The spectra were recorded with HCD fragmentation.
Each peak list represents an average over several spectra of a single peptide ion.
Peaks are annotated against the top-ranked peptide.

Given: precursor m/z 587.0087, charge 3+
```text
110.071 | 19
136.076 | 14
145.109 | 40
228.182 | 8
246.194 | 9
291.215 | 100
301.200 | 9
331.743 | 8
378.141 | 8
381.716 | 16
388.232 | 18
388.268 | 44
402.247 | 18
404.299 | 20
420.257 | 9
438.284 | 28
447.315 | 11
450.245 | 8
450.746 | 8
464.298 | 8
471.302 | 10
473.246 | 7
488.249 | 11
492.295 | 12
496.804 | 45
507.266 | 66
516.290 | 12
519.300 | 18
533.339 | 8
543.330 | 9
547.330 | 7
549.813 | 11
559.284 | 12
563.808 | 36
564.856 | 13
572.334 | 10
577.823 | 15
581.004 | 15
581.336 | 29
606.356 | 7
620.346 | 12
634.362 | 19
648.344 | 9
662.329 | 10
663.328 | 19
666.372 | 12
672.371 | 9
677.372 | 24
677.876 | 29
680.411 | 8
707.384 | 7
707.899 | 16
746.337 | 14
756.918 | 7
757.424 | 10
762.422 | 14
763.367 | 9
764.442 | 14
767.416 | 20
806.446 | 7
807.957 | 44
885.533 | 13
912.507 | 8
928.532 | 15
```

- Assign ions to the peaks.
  {"145.109": "cleaved tag", "291.215": "y(1)", "388.232": "y(2)-NH3", "464.298": "a(3)", "492.295": "b(3)", "496.804": "b(6)(2+)", "519.300": "y(3)", "547.330": "b(7)(2+)", "577.823": "y(7)(2+)", "581.004": "p-H2O(3+)", "581.336": "p-NH3(3+)", "634.362": "y(8)(2+)", "666.372": "y(4)", "707.899": "y(9)(2+)", "764.442": "y(10)(2+)", "767.416": "y(5)"}

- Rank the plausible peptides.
  (itraq4)-SLFIK(itraq4)DTFNNK(itraq4)
ID confidence: 99%
Could also be: none